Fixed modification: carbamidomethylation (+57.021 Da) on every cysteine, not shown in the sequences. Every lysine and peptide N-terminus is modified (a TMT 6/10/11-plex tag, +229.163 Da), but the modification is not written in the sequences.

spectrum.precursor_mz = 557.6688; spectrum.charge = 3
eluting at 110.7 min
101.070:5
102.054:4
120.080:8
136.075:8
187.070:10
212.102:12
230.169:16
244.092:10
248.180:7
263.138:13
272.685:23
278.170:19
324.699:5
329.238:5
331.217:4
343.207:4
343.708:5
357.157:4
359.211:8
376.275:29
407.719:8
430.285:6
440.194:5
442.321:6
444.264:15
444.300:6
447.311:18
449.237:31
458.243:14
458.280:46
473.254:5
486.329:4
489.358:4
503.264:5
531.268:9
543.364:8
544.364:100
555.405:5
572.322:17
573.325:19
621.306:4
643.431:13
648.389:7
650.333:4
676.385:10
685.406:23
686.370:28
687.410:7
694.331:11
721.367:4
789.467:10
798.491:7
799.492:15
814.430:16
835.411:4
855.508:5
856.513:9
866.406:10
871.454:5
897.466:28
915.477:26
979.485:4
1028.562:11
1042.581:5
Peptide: EVPMQTLVPAK
Posterior probability: 99%
Runners-up: none in contention
PTMs: only the fixed ones
Intensity explained: 49%
Backbone bonds with an ion: 9 of 10
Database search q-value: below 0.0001
From protein: Prosaposin (PSAP, A0ABI7YHN0)
Residues: 323-333
Species: Felis catus
Neutral mass: 1669.985 Da
Residues whose order the peaks leave open: P3-M4
Fragment assignments: {"101.07": "imm(Q)", "102.05": "imm(E)", "230.17": "whole tag", "272.69": "y3(2+)", "331.22": "a1", "357.16": "internal PMQ", "359.21": "b1", "376.28": "y1", "430.29": "a2", "447.31": "y2", "458.28": "b2", "544.36": "y3", "643.43": "y4", "686.37": "b4", "814.43": "b5", "897.47": "b6-18", "915.48": "b6", "1028.56": "b7"}

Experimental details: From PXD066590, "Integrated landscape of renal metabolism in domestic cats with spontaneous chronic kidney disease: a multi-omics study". Taxonomy: Felis catus. The sample: material: kidney cortex. The peptides result from digestion with trypsin. MS instrument: Orbitrap Fusion Lumos.